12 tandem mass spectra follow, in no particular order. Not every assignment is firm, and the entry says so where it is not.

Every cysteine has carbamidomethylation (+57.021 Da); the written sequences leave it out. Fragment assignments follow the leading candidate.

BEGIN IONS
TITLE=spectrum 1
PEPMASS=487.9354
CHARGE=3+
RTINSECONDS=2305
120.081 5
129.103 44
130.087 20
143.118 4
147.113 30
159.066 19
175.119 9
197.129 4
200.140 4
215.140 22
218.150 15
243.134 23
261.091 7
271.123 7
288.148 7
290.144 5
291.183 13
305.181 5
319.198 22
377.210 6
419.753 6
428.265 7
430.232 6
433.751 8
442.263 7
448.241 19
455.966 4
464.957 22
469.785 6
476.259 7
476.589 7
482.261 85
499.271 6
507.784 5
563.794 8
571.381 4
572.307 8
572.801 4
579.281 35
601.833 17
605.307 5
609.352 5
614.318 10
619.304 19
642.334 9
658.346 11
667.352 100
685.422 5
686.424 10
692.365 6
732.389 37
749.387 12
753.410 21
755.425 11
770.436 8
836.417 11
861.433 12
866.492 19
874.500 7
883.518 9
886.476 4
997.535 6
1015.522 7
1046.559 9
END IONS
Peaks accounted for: 147.113 y1 +K, 218.150 y2 +A, 319.198 y3 +T, 448.241 y4 +E, 579.281 y5 +M, 290.144 y5 2+, 692.365 y6 +L, 749.387 y7 +G, 836.417 y8 +S, 1046.559 y10 +PL, 601.833 y11 2+ +R, 667.352 y12 2+ +M, 770.436 b7, 883.518 b8 +L, 442.263 b8 2+, 507.784 b9 2+ +M, 572.307 b10 2+ +E, 658.346 b12 2+ +TA, 129.103 y1-H2O, 130.087 y1-NH3, 200.140 y2-H2O, 430.232 y4-H2O, 609.352 b5-NH3, 305.181 b5-NH3 2+, 753.410 b7-NH3, 377.210 b7-NH3 2+, 866.492 b8-NH3, 433.751 b8-NH3 2+, 997.535 b9-NH3, 499.271 b9-NH3 2+, 563.794 b10-NH3 2+, 614.318 b11-NH3 2+, 482.261 parent-NH3 3+, 261.091 int ME, 288.148 int MR
Candidate peptides:
  KMRPLSGLMETAK - almost certain
Calculated mass: 1460.7843 Da | Error: +0.0 ppm | From protein: Tubulinyl-Tyr carboxypeptidase 2 (VASH2, Q86V25) | Position in protein: 135-147 | Order taken from the database: P4-L5

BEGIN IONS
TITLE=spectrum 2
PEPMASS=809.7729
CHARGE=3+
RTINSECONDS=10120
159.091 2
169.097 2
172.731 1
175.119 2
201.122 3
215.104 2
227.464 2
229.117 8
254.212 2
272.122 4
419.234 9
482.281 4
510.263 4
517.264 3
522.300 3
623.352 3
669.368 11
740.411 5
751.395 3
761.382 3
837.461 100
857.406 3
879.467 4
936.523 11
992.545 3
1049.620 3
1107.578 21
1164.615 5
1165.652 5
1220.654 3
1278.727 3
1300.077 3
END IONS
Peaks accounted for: 175.119 y1 +R, 522.300 y4 +SLF, 669.368 y5 +F, 740.411 y6 +A, 837.461 y7 +P, 419.234 y7 2+, 936.523 y8 +V, 1049.620 y9 +L, 272.122 b3 +GDV, 992.545 y18-H2O 2+, 169.097 int PA, 201.122 int SL, 215.104 int DV, 229.117 int LD, 510.263 int PGGQGL
Candidate peptides:
  GDVPGGQGLLQQLDLVPAFSLFR - highly likely
Calculated mass: 2426.2958 Da | Error: +0.4 ppm | From protein: Stabilin-1 (STAB1, Q9NY15) | Position in protein: 1123-1145 | Order taken from the database: G1-V3, P4-D14, S20-F22

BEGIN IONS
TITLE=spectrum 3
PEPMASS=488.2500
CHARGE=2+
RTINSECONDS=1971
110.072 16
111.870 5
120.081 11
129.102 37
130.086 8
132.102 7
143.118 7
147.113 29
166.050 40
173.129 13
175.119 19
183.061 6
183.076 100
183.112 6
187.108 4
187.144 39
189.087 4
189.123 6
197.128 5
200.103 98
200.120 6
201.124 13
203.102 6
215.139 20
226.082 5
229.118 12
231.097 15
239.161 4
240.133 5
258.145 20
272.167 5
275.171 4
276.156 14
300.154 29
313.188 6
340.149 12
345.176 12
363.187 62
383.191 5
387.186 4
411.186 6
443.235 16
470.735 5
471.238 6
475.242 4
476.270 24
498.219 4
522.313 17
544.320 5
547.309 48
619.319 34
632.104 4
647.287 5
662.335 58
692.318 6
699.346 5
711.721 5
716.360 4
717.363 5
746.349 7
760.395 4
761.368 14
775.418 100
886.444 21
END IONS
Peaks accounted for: 147.113 y1 +K, 276.156 y2 +E, 363.187 y3 +S, 476.270 y4 +I, 547.309 y5 +A, 662.335 y6 +D, 775.418 y7 +L, 200.103 b2 +AQ, 313.188 b3 +L, 129.102 y1-H2O, 130.086 y1-NH3, 258.145 y2-H2O, 345.176 y3-H2O, 886.444 y8-NH3, 443.235 y8-H2O 2+, 183.076 b2-NH3, 411.186 b4-NH3, 173.129 int IS-CO, 183.112 int IS-H2O, 201.124 int IS, 229.118 int LD, 300.154 int LDA, 387.186 int DAIS
Candidate peptides:
  AQLDAISEK picked at isotope +1 - highly likely
Calculated mass: 973.5080 Da | From protein: Nondiscriminating glutamyl-tRNA synthetase EARS2, mitochondrial (EARS2, Q5JPH6) | Position in protein: 433-441 | Order taken from the database: A1-Q2

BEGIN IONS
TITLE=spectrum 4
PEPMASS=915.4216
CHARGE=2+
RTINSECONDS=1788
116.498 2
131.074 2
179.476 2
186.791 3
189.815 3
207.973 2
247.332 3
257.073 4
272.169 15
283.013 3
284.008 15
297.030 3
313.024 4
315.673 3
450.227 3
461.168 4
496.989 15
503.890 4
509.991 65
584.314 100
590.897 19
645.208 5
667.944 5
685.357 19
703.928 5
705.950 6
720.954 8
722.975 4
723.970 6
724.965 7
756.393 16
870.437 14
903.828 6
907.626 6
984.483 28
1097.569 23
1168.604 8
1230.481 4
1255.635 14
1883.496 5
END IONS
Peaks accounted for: 272.169 y2 +PR, 584.314 y5 +PNT, 685.357 y6 +T, 756.393 y7 +A, 870.437 y8 +N, 984.483 y9 +N, 1097.569 y10 +L, 1168.604 y11 +A, 1255.635 y12 +S, 461.168 b5, 645.208 b7-NH3
Candidate peptides:
  NSN[+0.9840]SGNSALNNATPNTPR - about even
  N[+0.9840]SNSGNSALNNATPNTPR - about even
  NSNSGN[+0.9840]SALNNATPNTPR - less likely
The doubt is over which residue is modified.
From protein: Myocardin-related transcription factor B (MRTFB, Q9ULH7) | Position in protein: 355-372

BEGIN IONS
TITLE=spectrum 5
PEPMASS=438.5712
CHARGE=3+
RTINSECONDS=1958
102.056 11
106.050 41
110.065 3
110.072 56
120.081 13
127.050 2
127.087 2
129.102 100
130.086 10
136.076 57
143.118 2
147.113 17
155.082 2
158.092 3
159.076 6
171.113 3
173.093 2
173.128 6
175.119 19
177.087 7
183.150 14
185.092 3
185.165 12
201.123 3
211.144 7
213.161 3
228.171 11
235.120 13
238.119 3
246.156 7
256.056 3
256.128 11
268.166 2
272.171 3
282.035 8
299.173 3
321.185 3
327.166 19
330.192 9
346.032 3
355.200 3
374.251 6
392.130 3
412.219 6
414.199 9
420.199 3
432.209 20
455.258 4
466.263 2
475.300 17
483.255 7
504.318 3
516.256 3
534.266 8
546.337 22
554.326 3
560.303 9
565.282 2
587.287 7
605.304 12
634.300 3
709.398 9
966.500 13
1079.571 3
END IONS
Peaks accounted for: 175.119 y1 +R, 246.156 y2 +A, 374.251 y3 +K, 475.300 y4 +T, 546.337 y5 +A, 709.398 y6 +Y, 355.200 y6 2+, 966.500 y9 +GEA, 1079.571 y10 +L, 235.120 b2 +HP, 534.266 b5 +LGE, 605.304 b6 +A, 158.092 y1-NH3, 330.192 b3-H2O, 516.256 b5-H2O, 587.287 b6-H2O, 268.166 int PLG, 102.056 Imm-E, 110.072 Imm-H, 136.076 Imm-Y
Candidate peptides:
  HPLGEAYATKAR - almost certain
Calculated mass: 1312.6888 Da | Error: +2.3 ppm | From protein: Haloacid dehalogenase-like hydrolase domain-containing protein 3 (HDHD3, Q9BSH5) | Position in protein: 23-34 | Order taken from the database: H1-P2, G4-E5

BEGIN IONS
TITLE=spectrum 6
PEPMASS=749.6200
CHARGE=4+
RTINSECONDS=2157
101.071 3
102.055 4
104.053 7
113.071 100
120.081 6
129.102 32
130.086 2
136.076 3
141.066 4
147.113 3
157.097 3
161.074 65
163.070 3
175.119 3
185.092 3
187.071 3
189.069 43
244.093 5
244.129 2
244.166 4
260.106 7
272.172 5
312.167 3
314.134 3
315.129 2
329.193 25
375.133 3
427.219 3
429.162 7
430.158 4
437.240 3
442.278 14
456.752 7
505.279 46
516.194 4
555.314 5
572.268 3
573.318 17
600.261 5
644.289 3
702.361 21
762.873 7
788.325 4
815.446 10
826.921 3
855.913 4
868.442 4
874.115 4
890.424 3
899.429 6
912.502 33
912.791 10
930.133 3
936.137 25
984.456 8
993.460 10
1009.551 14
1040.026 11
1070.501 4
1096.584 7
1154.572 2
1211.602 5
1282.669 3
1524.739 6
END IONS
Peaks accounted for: 175.119 y1 +R, 272.172 y2 +P, 329.193 y3 +G, 442.278 y4 +L, 573.318 y5 +M, 702.361 y6 +E, 815.446 y7 +L, 912.502 y8 +P, 456.752 y8 2+, 1009.551 y9 +P, 505.279 y9 2+, 1096.584 y10 +S, 1211.602 y11 +D, 1524.739 y14 +PSE, 762.873 y14 2+, 826.921 y15 2+ +K, 1040.026 y19 2+, 874.115 y24 3+, 936.137 y26 3+ +AD, 189.069 b2 +GM, 260.106 b3 +A, 375.133 b4 +D, 788.325 b8, 993.460 b19 2+, 312.167 y3-NH3, 984.456 b19-H2O 2+, 161.074 a2, 157.097 int PS-CO, 185.092 int PS, 187.071 int AD, 244.093 int DQ, 244.129 int DK, 314.134 int PSE, 315.129 int ADQ, 427.219 int PTID, 429.162 int PSED, 430.158 int ADQD, 437.240 int PPLE, 516.194 int PSEDS, 555.314 int PTIDK, 101.071 Imm-Q, 102.055 Imm-E, 104.053 Imm-M
Candidate peptides:
  GMADQDGLKPTIDKPSEDSPPLEMLGPR picked at isotope +1 - highly likely
Calculated mass: 2993.4474 Da | From protein: Inter-alpha-trypsin inhibitor heavy chain H1 (ITIH1, P19827) | Position in protein: 613-640 | Order taken from the database: G1-M2, Q5-L8, P10-D13, P15-E17

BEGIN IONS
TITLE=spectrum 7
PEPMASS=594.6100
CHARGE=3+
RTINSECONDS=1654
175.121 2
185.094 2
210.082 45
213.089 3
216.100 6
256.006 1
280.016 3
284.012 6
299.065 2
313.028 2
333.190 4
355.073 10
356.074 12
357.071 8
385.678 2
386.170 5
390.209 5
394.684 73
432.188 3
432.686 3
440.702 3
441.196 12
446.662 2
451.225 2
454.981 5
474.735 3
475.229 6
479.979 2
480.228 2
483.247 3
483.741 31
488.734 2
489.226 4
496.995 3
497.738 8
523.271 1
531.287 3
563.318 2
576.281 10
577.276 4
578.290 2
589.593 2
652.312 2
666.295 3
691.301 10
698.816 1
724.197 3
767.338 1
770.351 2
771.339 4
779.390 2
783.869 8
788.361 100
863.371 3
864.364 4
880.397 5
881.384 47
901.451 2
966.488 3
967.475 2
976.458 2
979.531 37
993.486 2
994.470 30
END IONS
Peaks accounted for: 175.121 y1 +R, 333.190 y3 +TG, 576.281 y5 +NE, 691.301 y6 +D, 788.361 y7 +P, 394.684 y7 2+, 901.451 y8 +I, 451.225 y8 2+, 698.816 y12 2+, 783.869 y14 2+ +GL, 216.100 b2 +SQ, 523.271 b5 +GLH, 652.312 b6 +E, 767.338 b7 +N[+0.9840], 881.384 b8 +N, 441.196 b8 2+, 994.470 b9 +I, 497.738 b9 2+, 770.351 y7-H2O, 771.339 y7-NH3, 385.678 y7-H2O 2+, 386.170 y7-NH3 2+, 863.371 b8-H2O, 864.364 b8-NH3, 432.188 b8-H2O 2+, 432.686 b8-NH3 2+, 976.458 b9-H2O, 488.734 b9-H2O 2+, 489.226 b9-NH3 2+, 185.094 int PD-CO, 213.089 int PD
Candidate peptides:
  SQGLHEN[+0.9840]NIPDNETGR - highly likely
  SQGLHENN[+0.9840]IPDNETGR - less likely
The doubt is over which residue is modified.
Calculated mass: 1780.7976 Da | Error: +5.9 ppm | From protein: Vasculin (GPBP1, Q86WP2) | Position in protein: 107-122 | Order taken from the database: S1-Q2, G3-L4, N12-E13, T14-G15

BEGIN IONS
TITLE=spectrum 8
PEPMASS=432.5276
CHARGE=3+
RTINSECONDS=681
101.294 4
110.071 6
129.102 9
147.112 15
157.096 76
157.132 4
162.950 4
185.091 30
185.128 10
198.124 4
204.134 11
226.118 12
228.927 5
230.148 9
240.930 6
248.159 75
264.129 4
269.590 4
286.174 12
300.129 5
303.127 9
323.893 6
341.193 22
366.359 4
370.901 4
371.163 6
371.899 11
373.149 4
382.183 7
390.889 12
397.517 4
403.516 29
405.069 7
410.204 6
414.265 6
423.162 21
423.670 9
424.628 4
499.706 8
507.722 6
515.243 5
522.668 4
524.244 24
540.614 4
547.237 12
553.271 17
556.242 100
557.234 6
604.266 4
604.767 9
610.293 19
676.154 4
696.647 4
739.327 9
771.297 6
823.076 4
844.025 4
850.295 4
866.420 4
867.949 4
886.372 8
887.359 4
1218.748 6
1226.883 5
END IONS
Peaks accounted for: 147.112 y1 +K, 204.134 y2 +G, 341.193 y3 +H, 553.271 y5 +PD, 610.293 y6 +G, 739.327 y7 +E, 886.372 y8 +M[+15.9949], 507.722 y9 2+ +Q, 556.242 y10 2+ +P, 371.163 y10 3+, 604.767 y11 2+ +P, 403.516 y11 3+, 185.091 b2 +SP, 410.204 b4 +PQ, 557.234 b5 +M[+15.9949], 129.102 y1-H2O, 524.244 y10-CH4SO 2+, 547.237 y10-H2O 2+, 264.129 b3-H2O, 157.096 a2, 198.124 int PQ-CO, 226.118 int PQ, 110.071 Imm-H
Candidate peptides:
  SPPQM[+15.9949]EGPDHGK - almost certain
Calculated mass: 1294.5612 Da | Error: -0.2 ppm | From protein: Nicotinamide/nicotinic acid mononucleotide adenylyltransferase 3 (NMNAT3, Q96T66) | Position in protein: 107-118 | Order taken from the database: P8-D9

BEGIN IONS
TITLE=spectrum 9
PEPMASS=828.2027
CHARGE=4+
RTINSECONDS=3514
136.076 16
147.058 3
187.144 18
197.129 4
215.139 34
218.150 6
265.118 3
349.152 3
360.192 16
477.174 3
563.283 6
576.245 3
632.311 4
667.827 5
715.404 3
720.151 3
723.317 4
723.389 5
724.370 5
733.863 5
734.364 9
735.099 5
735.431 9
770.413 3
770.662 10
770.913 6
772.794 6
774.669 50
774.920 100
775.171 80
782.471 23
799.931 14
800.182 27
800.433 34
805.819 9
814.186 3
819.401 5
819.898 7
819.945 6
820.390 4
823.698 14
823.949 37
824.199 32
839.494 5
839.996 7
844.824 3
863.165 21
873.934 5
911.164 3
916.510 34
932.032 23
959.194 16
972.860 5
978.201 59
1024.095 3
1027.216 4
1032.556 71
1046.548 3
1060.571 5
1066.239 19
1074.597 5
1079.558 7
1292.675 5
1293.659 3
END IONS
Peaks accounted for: 782.471 y14 2+, 839.494 y15 2+ +N, 932.032 y17 2+ +GQ, 1024.095 y19 2+ +AL, 735.099 y20 3+ +R, 772.794 y21 3+ +L, 805.819 y22 3+ +V, 863.165 y24 3+ +GD, 916.510 y25 3+ +C, 959.194 y26 3+ +Q, 978.201 y27 3+ +G, 1032.556 y28 3+ +Y, 774.669 y28 4+, 1066.239 y29 3+ +T, 799.931 y29 4+, 215.139 b2 +IT, 563.283 b5 +YGQ, 723.317 b6 +C, 632.311 b11 2+, 667.827 b12 2+ +A, 724.370 b13 2+ +L, 873.934 b16 2+ +GQN, 197.129 b2-H2O, 360.192 b3-H2O, 187.144 a2, 823.698 parent-H2O 4+, 823.949 parent-NH3 4+, 265.118 int TY, 349.152 int YGQ, 136.076 Imm-Y, 735.431 y20 3+ isotope, 774.920 y28 4+ isotope, 775.171 y28 4+ 2nd isotope, 800.182 y29 4+ isotope, 800.433 y29 4+ 2nd isotope, 824.199 parent-NH3 4+ isotope, 839.996 y15 2+ isotope
Candidate peptides:
  ITYGQCGDVLRALGQNPTQAEVLRVLGKPR - highly likely
Calculated mass: 3308.7776 Da | Error: +1.2 ppm | From protein: Myosin light chain 3 (MYL3, P08590) | Position in protein: 71-100 | Order taken from the database: G7-D8, G14-Q15, P17-R30

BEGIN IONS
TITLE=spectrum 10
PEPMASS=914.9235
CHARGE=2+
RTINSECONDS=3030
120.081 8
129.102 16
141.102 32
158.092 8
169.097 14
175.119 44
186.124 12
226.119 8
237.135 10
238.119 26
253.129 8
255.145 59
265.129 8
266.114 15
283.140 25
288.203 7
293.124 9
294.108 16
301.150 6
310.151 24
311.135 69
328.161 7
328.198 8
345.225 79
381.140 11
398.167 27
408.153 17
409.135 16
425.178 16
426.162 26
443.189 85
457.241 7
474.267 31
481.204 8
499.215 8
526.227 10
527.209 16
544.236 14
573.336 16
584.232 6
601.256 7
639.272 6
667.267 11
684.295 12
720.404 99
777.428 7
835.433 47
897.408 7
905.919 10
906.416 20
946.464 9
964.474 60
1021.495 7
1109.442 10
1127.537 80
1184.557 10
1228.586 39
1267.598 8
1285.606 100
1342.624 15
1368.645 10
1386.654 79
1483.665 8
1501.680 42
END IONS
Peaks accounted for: 175.119 y1 +R, 288.203 y2 +L, 345.225 y3 +G, 474.267 y4 +E, 573.336 y5 +V, 720.404 y6 +F, 835.433 y7 +D, 964.474 y8 +E, 1127.537 y9 +Y, 1228.586 y10 +T, 1285.606 y11 +G, 544.236 b4, 601.256 b5 +G, 1109.442 b9, 158.092 y1-NH3, 328.198 y3-NH3, 457.241 y4-NH3, 946.464 y8-H2O, 1267.598 y11-H2O, 398.167 b3-H2O, 526.227 b4-H2O, 527.209 b4-NH3, 584.232 b5-NH3, 684.295 b6-H2O, 905.919 parent-H2O 2+, 906.416 parent-NH3 2+, 120.081 Imm-F
Candidate peptides:
  [+43.0058]-N[+0.9840]KEQGTYEDFVEGLR - highly likely
Calculated mass: 1827.8275 Da | Error: +2.7 ppm | From protein: Myosin light chain 4 (MYL4, P12829) | Position in protein: 126-140 | Order taken from the database: N1-Q4

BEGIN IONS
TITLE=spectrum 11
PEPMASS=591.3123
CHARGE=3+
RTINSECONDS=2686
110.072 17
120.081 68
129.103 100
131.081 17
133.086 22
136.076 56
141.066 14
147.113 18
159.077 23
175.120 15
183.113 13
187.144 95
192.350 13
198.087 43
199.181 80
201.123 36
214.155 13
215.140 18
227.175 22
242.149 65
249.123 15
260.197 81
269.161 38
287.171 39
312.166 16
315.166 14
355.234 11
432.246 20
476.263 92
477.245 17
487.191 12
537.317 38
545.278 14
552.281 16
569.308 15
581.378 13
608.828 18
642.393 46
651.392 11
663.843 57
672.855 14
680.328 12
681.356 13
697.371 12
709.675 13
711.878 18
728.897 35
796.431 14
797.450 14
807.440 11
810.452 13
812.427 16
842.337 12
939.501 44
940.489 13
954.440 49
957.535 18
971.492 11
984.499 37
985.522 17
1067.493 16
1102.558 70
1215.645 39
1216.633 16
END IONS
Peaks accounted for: 147.113 y1 +K, 260.197 y2 +L, 432.246 y4 +GD, 569.308 y5 +H, 697.371 y6 +Q, 810.452 y7 +I, 939.501 y8 +E, 1102.558 y9 +Y, 1215.645 y10 +L, 672.855 y11 2+ +Q[+0.9840], 807.440 y14 2+ +GVI, 159.077 b2 +GT, 315.166 b4 +GV, 129.103 y1-H2O, 552.281 y5-NH3, 680.328 y6-NH3, 663.843 y11-H2O 2+, 141.066 b2-H2O, 198.087 b3-H2O, 131.081 a2, 287.171 a4, 110.072 Imm-H, 136.076 Imm-Y
Candidate peptides:
  GTGVIQ[+0.9840]LYEIQHGDLK - more likely than not
  GTGVIQLYEIQHGDLK picked at isotope +1 - less likely
A deamidated peptide is hard to tell from a heavier isotope of the unmodified one.
From protein: Dynein axonemal assembly factor 10 (DNAAF10, Q96MX6) | Position in protein: 42-57

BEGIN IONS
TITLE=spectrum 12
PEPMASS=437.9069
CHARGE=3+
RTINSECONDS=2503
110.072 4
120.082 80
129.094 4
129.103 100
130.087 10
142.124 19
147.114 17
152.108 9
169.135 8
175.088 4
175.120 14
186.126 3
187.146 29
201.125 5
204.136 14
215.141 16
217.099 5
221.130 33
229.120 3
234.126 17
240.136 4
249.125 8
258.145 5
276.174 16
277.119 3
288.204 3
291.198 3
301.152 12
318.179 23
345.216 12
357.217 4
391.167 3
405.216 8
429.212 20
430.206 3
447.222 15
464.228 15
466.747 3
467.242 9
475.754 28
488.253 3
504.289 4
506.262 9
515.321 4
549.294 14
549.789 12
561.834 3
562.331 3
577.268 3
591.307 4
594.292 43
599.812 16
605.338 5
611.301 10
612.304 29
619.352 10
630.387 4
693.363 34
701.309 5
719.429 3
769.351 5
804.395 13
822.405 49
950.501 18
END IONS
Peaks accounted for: 147.114 y1 +K, 204.136 y2 +G, 318.179 y3 +N, 447.222 y4 +E, 594.292 y5 +F, 693.363 y6 +V, 822.405 y7 +E, 950.501 y8 +K, 475.754 y8 2+, 549.294 y9 2+ +F, 599.812 y10 2+ +T, 215.141 b2 +LT, 619.352 b5 +FKE, 129.103 y1-H2O, 130.087 y1-NH3, 186.126 y2-H2O, 301.152 y3-NH3, 429.212 y4-H2O, 577.268 y5-NH3, 804.395 y7-H2O, 466.747 y8-H2O 2+, 467.242 y8-NH3 2+, 187.146 a2, 201.125 int EV-CO, 221.130 int TF-CO, 229.120 int EV, 240.136 int KE-H2O, 249.125 int TF, 258.145 int KE, 276.174 int FK, 277.119 int FE, 357.217 int KEV, 391.167 int FEN, 405.216 int FKE, 504.289 int FKEV, 506.262 int TFKE, 120.082 Imm-F
Candidate peptides:
  LTFKEVFENGK - almost certain
Calculated mass: 1310.6871 Da | Error: +9.0 ppm | From protein: Serine/threonine-protein phosphatase 2B catalytic subunit gamma isoform (PPP3CC, P48454) | Position in protein: 26-36 | Order taken from the database: none

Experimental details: The analysed material came from Homo sapiens. enzyme=trypsin. Fragmentation type: HCD.